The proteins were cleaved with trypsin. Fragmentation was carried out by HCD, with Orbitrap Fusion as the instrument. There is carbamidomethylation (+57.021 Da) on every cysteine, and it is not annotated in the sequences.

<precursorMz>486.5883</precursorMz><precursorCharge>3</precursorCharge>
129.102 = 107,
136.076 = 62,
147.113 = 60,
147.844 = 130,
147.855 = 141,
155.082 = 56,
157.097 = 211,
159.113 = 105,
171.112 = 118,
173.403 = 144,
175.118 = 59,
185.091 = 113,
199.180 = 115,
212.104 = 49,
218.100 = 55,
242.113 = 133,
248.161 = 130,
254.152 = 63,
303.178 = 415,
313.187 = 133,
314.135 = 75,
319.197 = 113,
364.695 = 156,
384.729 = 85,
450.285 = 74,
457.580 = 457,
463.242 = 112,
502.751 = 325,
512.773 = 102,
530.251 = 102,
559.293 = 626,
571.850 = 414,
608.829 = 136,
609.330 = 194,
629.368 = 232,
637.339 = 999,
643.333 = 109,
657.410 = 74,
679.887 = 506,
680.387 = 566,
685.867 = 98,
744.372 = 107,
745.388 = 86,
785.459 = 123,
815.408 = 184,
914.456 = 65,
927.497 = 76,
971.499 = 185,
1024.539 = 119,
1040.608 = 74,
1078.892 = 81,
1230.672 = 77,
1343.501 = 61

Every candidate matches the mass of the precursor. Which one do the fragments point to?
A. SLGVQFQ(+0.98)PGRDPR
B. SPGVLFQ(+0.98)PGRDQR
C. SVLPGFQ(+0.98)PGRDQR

B fits best. In terms of matched b and y ions, the counts are 2 for A, 10 for B and 5 for C.

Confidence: 95%
Assignments:
* 157.097 = a2
* 175.118 = y1
* 185.091 = b2
* 242.113 = b3
* 254.152 = internal-PGV
* 303.178 = y2
* 364.695 = y6++
* 457.580 = y12+++
* 502.751 = y8++
* 559.293 = y9++
* 608.829 = y10++
* 609.330 = y10++ M+1
* 637.339 = y11++
* 685.867 = y12++